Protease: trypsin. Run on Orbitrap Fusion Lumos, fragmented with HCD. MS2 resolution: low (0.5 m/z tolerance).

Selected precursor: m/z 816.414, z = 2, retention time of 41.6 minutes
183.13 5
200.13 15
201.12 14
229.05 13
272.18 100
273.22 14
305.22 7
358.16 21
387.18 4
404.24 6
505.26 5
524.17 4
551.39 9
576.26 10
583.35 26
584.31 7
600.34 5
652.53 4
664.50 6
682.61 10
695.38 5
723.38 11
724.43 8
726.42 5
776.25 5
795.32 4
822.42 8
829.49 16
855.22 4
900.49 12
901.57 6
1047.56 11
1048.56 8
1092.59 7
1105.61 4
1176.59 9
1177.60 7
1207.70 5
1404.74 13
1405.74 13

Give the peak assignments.
200.13 → a2
272.18 → y2
387.18 → y3
524.17 → y9^2
583.35 → y5
584.31 → y5 M+1
664.50 → y6-18
829.49 → y7
900.49 → y8
901.57 → y8 M+1
1047.56 → y9
1048.56 → y9 M+1
1176.59 → y10
1177.60 → y10 M+1
1404.74 → y12
1405.74 → y12 M+1

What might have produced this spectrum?
* NLPMEFAFVPVDPR	0.99

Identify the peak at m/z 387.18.
At m/z 387.18 the ion is y3, which denotes the last 3 residues (DPR), charge 1+.